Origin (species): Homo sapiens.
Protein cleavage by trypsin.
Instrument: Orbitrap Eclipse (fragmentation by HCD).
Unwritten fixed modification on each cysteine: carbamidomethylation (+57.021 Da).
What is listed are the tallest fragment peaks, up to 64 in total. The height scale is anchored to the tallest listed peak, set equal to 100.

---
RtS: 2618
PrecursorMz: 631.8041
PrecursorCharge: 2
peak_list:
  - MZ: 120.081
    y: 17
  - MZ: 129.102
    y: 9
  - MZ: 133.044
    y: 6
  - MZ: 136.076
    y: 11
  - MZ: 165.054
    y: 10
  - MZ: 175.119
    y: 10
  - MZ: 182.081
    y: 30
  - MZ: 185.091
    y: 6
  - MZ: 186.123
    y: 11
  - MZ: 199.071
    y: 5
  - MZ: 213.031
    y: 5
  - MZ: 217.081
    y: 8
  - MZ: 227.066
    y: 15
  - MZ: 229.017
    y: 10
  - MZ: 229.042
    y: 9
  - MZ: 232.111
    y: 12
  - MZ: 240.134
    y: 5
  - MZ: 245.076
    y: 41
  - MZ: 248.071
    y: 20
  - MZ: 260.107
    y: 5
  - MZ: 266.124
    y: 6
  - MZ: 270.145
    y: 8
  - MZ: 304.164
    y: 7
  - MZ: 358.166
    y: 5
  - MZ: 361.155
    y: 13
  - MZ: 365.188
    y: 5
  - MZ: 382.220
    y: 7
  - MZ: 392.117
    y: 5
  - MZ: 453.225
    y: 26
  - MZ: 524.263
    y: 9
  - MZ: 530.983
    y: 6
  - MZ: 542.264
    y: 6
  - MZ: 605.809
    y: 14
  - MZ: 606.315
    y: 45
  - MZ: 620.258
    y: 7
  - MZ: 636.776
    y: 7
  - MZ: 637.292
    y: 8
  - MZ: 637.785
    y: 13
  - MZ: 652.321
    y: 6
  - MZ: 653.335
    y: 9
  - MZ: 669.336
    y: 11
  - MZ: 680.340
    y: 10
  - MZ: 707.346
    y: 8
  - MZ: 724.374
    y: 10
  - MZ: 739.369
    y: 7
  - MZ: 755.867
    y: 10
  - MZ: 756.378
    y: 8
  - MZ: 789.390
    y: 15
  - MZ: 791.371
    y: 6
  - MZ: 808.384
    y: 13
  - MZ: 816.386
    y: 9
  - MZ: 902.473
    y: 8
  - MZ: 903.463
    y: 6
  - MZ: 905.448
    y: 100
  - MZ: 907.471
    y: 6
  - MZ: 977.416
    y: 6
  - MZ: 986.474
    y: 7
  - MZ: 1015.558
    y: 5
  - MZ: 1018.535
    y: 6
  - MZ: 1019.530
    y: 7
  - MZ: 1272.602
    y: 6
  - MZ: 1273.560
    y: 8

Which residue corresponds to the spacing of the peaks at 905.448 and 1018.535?
Measured gap 113.087 versus residue mass 113.084: a match to leucine or isoleucine (L/I).

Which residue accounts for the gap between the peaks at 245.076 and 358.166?
The peaks are 113.090 apart, matching leucine or isoleucine (L/I) with residue mass 113.084.

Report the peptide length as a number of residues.
11 residues in total.

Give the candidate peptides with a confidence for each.
#1 EDLPQRPSSAY, 99%

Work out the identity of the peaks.
182.081 is y1 +Y; 680.340 is y6; 808.384 is y7 +Q; 905.448 is y8 +P; 453.225 is y8(2+); 1018.535 is y9 +L; 245.076 is b2 +ED; 358.166 is b3 +L; 739.369 is b6 +PQR; 791.371 is y7-NH3; 227.066 is b2-H2O; 217.081 is a2; 382.220 is int. PQR; 653.335 is int. PQRPSS; 136.076 is Imm-Y; 1019.530 is y9 M+1